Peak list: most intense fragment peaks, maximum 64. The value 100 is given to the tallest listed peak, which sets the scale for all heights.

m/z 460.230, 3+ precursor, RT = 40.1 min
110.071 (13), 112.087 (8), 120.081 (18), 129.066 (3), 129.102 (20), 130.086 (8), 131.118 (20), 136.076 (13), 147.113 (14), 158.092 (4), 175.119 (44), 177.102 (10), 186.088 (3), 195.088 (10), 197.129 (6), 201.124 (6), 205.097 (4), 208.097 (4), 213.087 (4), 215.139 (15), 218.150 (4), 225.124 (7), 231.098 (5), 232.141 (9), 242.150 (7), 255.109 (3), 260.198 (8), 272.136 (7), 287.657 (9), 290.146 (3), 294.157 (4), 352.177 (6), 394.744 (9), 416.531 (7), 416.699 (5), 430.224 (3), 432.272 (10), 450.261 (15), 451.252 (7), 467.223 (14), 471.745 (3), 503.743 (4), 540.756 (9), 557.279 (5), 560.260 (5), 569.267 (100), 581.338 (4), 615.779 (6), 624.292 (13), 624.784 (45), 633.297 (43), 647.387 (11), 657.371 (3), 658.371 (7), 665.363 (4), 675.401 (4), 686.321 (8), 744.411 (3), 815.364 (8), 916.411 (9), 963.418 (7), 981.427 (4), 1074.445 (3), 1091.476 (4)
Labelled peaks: y1 = 175.119; y2 = 290.146; y4++ = 287.657; y5++ = 352.177; y6++ = 416.699; y7++ = 467.223; y8++ = 540.756; y9++ = 569.267; y10++ = 633.297; b2 = 242.150; y1-NH3 = 158.092; y2-H2O = 272.136; y4-NH3 = 557.279; y5-NH3 = 686.321; y6-NH3 = 815.364; y9-H2O++ = 560.260; y10-H2O++ = 624.292; y10-NH3++ = 624.784; b2-NH3 = 225.124; b8-NH3 = 916.411; internal GF-CO = 177.102; internal QG = 186.088; internal GF = 205.097; internal TE-H2O = 213.087; internal TE = 231.098; Imm-R-NH3 = 112.087; Imm-F = 120.081
Possible peptides:
#1 IQGFTEEQRDR 99%
Mods: none
Molecular formula: C57H91N19O21
Calculated mass: 1377.6637 Da
Explained intensity: 59%
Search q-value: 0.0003
Order not fixed by the main ion series: Q8-R9

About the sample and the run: The protease here was trypsin. These are HCD spectra acquired on Orbitrap Exploris 480.